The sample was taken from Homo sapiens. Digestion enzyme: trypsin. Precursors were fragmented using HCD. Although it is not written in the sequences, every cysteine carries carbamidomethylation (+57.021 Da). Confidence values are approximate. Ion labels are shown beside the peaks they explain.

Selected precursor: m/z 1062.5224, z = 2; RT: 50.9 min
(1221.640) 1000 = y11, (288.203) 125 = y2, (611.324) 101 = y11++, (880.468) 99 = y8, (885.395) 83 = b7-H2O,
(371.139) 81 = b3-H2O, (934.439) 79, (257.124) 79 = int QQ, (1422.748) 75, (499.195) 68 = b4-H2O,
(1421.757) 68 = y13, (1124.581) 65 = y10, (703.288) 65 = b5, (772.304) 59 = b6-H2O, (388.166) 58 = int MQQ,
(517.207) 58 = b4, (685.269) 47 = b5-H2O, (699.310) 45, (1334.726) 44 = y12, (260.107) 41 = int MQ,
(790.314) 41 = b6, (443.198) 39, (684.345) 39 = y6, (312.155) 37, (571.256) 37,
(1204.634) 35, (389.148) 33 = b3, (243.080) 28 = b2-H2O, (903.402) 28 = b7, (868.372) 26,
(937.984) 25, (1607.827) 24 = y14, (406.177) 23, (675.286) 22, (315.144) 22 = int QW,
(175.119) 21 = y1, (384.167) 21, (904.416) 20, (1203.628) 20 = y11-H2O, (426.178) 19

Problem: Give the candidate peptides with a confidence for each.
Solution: EMQQWSIPPFPVSGHDIR
Match probability: 0.99

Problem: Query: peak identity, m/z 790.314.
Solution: Ion: b6. m/z: 790.314. Corresponds to the first 6 residues (EMQQWS), charge 1+.

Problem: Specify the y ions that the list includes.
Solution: y1, y2, y6, y8, y10, y11, y12, y13 and y14.